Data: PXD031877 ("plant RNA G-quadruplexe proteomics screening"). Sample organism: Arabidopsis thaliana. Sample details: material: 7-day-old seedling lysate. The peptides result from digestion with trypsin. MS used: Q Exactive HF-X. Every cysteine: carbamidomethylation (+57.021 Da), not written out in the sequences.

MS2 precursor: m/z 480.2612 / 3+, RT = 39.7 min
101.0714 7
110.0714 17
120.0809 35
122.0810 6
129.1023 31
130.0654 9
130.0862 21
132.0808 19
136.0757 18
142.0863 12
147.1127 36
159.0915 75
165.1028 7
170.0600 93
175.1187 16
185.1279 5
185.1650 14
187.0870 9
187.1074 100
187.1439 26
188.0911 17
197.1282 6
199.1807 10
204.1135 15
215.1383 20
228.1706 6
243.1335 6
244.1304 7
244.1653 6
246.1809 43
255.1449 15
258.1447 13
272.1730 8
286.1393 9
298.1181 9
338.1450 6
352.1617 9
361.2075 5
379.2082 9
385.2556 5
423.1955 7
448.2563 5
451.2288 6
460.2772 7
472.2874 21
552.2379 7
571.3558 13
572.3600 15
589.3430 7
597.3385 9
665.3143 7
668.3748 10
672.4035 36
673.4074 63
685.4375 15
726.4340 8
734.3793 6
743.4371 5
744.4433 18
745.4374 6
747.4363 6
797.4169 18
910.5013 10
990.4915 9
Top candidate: WQTLIEAHVDVK
P(correct): 99%
Other candidates: -
Modified residues: none
Formula: C66H103N17O19
Matched intensity: 30%
Bond coverage: 8 of 11
Measured neutral mass: 1437.762 Da
Order not shown by the fragments: W1-L4
Peak annotations:
  159.0915 W immonium
  246.1809 y(2)
  147.1127 y(1)
  129.1023 y(1)-H2O
  130.0862 y(1)-NH3
  797.4169 y(7)
  110.0714 H immonium
  910.5013 y(8)
  668.3748 y(6)
  352.1617 internal HVD
  298.1181 b(2)-NH3
  597.3385 y(5)
  101.0714 Q immonium
  460.2772 y(4)
  228.1706 y(2)-H2O
  451.2288 internal IEAH
  338.1450 internal EAH
  361.2075 y(3)